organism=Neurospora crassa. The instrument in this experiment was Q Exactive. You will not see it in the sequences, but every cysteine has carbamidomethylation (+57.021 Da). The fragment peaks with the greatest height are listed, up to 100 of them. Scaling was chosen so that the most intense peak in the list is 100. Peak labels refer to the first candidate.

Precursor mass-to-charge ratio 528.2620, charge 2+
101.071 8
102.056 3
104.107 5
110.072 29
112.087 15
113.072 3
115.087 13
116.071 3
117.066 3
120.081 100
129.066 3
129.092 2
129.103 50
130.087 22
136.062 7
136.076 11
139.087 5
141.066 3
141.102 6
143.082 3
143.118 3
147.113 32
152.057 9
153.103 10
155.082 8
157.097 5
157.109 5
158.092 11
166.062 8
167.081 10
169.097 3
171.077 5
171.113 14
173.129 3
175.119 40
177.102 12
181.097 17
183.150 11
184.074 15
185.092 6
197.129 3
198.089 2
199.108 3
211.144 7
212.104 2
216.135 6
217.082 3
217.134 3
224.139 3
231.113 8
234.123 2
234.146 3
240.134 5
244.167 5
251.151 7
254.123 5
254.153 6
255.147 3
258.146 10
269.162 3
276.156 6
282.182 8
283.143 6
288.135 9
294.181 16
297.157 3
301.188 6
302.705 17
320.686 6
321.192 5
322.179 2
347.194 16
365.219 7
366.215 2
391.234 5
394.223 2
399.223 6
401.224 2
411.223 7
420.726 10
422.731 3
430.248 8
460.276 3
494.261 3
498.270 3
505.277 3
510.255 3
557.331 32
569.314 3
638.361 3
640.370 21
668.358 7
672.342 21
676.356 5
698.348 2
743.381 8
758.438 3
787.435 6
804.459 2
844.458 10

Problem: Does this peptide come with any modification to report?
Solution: Modified: yes (phosphorylation on T4).

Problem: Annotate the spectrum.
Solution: 120.081: immonium F, 129.103: y1-H2O, 147.113: y1, 557.331: y5, 130.087: y1-NH3, 640.370: y6-H3PO4, 347.194: y3, 171.113: b2, 153.103: b2-H2O, 258.146: y2-H2O, 844.458: y8-H3PO4, 282.182: internal PLA, 411.223: internal PLAE, 787.435: y7-H3PO4, 276.156: y2, 320.686: y6-H3PO4++, 321.192: y6-H3PO4++ isotope, 143.118: a2, 102.056: immonium E, 460.276: y4, 422.731: y8-H3PO4++, 498.270: b5-H3PO4, 401.224: b4-H3PO4, 394.223: y7-H3PO4++

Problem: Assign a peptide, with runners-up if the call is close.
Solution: LGFT(+79.97)PLAEK 99%

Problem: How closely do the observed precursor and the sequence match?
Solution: The theoretical m/z is 528.2623, which gives an error of -0.5 ppm.

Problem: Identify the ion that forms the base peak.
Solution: m/z 120.081: immonium F, the immonium ion of phenylalanine.

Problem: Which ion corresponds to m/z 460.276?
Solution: m/z 460.276 is identified as y4, representing the last 4 residues (LAEK), charge 1+.

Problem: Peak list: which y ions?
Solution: y1, y2, y3, y4 and y5.